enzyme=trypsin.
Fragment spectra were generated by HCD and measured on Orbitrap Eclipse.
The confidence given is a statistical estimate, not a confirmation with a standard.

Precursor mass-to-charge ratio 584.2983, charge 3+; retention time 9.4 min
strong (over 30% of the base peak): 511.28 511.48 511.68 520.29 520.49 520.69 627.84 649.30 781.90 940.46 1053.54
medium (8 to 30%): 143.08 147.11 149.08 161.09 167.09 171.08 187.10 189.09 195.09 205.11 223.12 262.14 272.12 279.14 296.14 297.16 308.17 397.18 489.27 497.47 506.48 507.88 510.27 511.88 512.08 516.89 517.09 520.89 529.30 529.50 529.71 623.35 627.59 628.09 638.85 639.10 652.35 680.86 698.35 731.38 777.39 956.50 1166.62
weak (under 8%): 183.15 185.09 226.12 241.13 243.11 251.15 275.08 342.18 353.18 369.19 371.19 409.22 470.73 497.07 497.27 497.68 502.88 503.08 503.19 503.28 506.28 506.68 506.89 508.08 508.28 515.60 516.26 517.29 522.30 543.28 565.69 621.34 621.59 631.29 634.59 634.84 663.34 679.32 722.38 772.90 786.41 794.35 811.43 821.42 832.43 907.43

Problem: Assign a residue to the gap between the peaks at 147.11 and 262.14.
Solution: A difference of 115.03 is observed; it matches aspartate (D), residue mass 115.03.

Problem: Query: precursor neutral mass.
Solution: 1749.873 Da, found by subtracting 1.00728 from the m/z and multiplying the difference by 3.

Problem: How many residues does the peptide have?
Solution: Length: 16 residues.

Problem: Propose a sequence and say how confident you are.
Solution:
1. STTTGHLIYKC(cam)GGIDK (confident)

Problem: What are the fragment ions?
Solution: y8 940.46, y14++ 781.90, y9 1053.54, y6 649.30, y13++ 731.38, a2 161.09, y7 777.39, y10 1166.62, y12++ 680.86, b2 189.09, y2 262.14, y5 489.27, y11++ 652.35, int. TTGH 397.18, int. GHL 308.17, b3-H2O 272.12, y1 147.11, b2-H2O 171.08, int. TGH 296.14, b7 698.35, int. TGHL 409.22, b8 811.43, y14-H2O++ 772.90, y8++ 470.73, y13-H2O++ 722.38, int. C(cam)GG 275.08, b10-NH3++ 543.28, y15++ 832.43, y6-H2O 631.29

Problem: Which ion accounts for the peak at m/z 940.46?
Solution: That's y8 at m/z 940.46, in other words the last 8 residues (YKCGGIDK), charge 1+.

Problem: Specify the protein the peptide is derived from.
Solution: Elongation factor 1-alpha 1 (eEF1alpha1, P08736), residues 21 to 36 (other genes whose proteins hold it: 1).

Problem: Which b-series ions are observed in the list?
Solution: b2, b7 and b8.